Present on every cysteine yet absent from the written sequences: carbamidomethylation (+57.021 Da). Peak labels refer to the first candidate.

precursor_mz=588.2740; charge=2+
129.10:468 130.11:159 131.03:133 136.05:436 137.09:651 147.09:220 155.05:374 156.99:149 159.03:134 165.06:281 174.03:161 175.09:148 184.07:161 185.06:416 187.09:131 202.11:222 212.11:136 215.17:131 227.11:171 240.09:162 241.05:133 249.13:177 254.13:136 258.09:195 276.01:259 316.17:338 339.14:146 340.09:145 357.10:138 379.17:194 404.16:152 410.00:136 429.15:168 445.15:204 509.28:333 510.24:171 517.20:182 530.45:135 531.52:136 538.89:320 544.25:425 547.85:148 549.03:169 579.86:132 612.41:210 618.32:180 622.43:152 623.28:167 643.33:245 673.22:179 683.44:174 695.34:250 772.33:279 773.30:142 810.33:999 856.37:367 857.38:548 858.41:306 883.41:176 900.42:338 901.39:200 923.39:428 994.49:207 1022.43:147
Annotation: y1 185.06, b2-H2O 258.09, b2 276.01, y2 316.17, b3 404.16, y3 445.15, y4 544.25, y5 643.33, y6 772.33, y6 iso1 773.30, y7-NH3 883.41, y7 900.42, y7 iso1 901.39
Best hit: M[Oxidation]QQEVVEMR[Label:13C(6)15N(4)] - high
Error: -1.3 ppm | Bond coverage: 7 of 8 | Residues whose order the peaks leave open: M1-Q2

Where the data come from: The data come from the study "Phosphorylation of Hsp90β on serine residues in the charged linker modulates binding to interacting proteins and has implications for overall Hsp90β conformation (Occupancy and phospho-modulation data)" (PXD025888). Origin (species): Homo sapiens. The data come from Orbitrap Fusion. Expect fragment mass errors of up to 0.5 m/z.